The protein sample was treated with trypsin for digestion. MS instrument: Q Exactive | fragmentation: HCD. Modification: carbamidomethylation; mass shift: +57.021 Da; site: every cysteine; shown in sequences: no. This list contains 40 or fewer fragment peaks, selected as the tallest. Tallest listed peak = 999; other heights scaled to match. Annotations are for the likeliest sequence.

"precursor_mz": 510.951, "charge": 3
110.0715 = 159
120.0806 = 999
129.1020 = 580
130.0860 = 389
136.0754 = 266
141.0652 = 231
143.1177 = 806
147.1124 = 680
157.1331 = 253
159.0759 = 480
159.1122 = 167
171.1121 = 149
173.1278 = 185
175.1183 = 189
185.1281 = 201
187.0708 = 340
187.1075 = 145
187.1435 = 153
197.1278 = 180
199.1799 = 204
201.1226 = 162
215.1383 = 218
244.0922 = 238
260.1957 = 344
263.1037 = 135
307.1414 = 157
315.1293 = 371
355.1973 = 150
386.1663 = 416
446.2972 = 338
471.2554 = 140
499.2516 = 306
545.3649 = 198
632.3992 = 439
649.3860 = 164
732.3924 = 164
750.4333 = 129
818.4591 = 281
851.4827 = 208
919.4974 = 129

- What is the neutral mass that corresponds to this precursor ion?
  Neutral mass: 1529.831 Da; formula: (m/z − 1.00728) × 3.

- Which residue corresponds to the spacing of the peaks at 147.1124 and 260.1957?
  Gap of 113.0833 observed, consistent with residue mass 113.0841 for leucine or isoleucine (L/I).

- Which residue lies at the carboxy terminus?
  Lysine (K).

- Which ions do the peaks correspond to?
  147.1124 (y_1) | 260.1957 (y_2) | 446.2972 (y_4) | 545.3649 (y_5) | 632.3992 (y_6) | 818.4591 (y_8) | 187.0708 (b_2) | 315.1293 (b_3) | 386.1663 (b_4) | 499.2516 (b_5) | 129.1020 (y_1-H2O) | 130.0860 (y_1-NH3) | 215.1383 (y_4-NH3(2+)) | 159.0759 (a_2) | 471.2554 (a_5) | 157.1331 (internal AI-CO) | 159.1122 (internal SV-CO) | 185.1281 (internal AI) | 187.1075 (internal SV) | 244.0922 (internal DQ)

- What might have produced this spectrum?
  * ADQAILTGESVSVLK	firm

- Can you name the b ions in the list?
  b2, b3, b4 and b5.